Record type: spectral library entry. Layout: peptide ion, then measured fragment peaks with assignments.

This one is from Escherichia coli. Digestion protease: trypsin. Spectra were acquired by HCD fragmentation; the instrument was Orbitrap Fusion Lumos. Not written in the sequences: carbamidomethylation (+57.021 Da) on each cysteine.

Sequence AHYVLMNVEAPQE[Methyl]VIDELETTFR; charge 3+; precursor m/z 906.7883
- 175.119=6 (y1)
- 178.287=27
- 209.104=4 (b2)
- 226.119=21 (internal PQ)
- 289.163=6
- 322.188=9 (y2)
- 369.178=16 (internal PQE[Methyl])
- 372.168=9 (b3)
- 423.236=9 (y3)
- 464.741=7 (b8^2+)
- 468.247=11 (internal PQE[Methyl]V)
- 471.237=8 (b4)
- 524.284=26 (y4)
- 529.262=10 (b9^2+)
- 562.287=4 (y9^2+)
- 564.781=10 (b10^2+)
- 581.331=5 (internal PQE[Methyl]VI)
- 584.321=12 (b5)
- 596.863=5
- 648.826=4
- 653.327=29 (y5)
- 677.337=4 (b12^2+)
- 677.837=5 (b12^2+ M+1)
- 683.348=4 (y11^2+)
- 696.358=4 (internal PQE[Methyl]VID)
- 715.362=15 (b6)
- 732.880=5
- 734.869=4
- 740.355=5 (b13-17^2+)
- 748.867=32 (b13^2+)
- 766.412=24 (y6)
- 787.395=9 (y13-17^2+)
- 789.887=6 (b14-17^2+)
- 795.906=100 (y13^2+)
- 798.400=37 (b14^2+)
- 829.405=24 (b7)
- 831.425=15 (y14^2+)
- 854.942=15 (b15^2+)
- 895.117=4
- 895.454=27 (y7)
- 900.787=11 (precursor-18^3+)
- 912.456=9 (b16^2+)
- 928.473=23 (b8)
- 976.978=14 (b17^2+)
- 992.471=4 (y8-18)
- 1010.482=72 (y8)
- 1033.520=13 (b18^2+)
- 1057.517=35 (b9)
- 1098.042=13 (b19^2+)
- 1105.556=4 (y9-18)
- 1111.530=4 (b10-17)
- 1123.566=91 (y9)
- 1128.554=87 (b10)
- 1148.566=8 (b20^2+)
- 1165.467=4
- 1222.635=39 (y10)
- 1353.666=8 (b12)
- 1365.693=29 (y11)
- 1493.752=7 (y12)
- 1496.725=6 (b13)
- 1523.907=6
- 1590.806=35 (y13)
- 1595.793=5 (b14)
- 1661.843=6 (y14)
ID confidence: 0.90